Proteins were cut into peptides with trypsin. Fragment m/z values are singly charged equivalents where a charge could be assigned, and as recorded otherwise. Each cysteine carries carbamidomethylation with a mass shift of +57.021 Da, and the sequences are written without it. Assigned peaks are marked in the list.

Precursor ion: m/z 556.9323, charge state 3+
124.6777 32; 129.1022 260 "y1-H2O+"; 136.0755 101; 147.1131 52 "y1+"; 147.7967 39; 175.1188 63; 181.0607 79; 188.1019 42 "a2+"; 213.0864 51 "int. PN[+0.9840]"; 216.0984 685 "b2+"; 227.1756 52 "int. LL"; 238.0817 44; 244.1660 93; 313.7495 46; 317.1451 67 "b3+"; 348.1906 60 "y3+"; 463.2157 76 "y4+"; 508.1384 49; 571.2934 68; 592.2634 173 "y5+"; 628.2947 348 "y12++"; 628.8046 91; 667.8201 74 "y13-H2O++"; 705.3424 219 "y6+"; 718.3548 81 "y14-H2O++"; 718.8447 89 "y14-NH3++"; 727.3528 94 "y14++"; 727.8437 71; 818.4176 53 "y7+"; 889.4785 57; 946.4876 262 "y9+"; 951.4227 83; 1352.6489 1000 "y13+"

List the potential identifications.
SQTPN[+0.9840]GHGALLEDSNK (prob. 95%)

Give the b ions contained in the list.
b2 and b3.

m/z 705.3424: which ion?
mz=705.3424; ion=y6+; description=the last 6 residues (LEDSNK), charge 1+